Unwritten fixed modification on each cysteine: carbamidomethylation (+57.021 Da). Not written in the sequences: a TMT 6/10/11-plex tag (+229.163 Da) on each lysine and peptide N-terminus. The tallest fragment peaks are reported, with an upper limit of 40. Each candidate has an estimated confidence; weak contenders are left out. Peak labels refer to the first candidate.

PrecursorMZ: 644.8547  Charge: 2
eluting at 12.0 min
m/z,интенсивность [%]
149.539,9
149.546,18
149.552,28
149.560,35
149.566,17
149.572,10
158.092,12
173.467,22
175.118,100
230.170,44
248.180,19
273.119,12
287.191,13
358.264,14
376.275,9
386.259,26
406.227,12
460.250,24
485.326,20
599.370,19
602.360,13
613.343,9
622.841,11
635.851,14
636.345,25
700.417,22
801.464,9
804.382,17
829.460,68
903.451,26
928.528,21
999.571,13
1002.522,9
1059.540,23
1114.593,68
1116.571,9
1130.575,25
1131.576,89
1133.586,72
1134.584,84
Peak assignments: 175.118 = y1 +R | 460.250 = y4 +VAD | 804.382 = y7 +NTE | 903.451 = y8 +V | 1002.522 = y9 +V | 287.191 = b1 +G | 386.259 = b2 +V | 485.326 = b3 +V | 599.370 = b4 +N | 700.417 = b5 +T | 829.460 = b6 +E | 928.528 = b7 +V | 999.571 = b8 +A | 1114.593 = b9 +D | 158.092 = y1-17 | 273.119 = y2-17 | 358.264 = a2 | 801.464 = a6 | 635.851 = precursor-18(2+) | 636.345 = precursor-17(2+) | 230.170 = whole tag
Proposed sequence: GVVNTEVADR
Confidence in the match: almost certain, 99%
Mods: only the fixed ones
Theoretical neutral mass: 1287.6986 Da
Precursor mass error: -2.9 ppm
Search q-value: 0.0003
Organism: Chaetomium thermophilum
Precursor neutral mass: 1287.695 Da
Order not fixed by the main ion series: none

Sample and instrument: The analysed material came from Thermochaetoides thermophila. The study asks how the thermophilic fungus Chaetomium thermophilum adapts to high temperature. Mycelia grown for 3 days at the minimum, optimum and maximum growth temperatures (30, 50 and 55 °C) were compared by TMT-labelled quantitative proteomics and HILIC-enriched N-glycoproteomics. Digested with trypsin. The fragmentation method was HCD, and the measurements were made on Q Exactive Plus.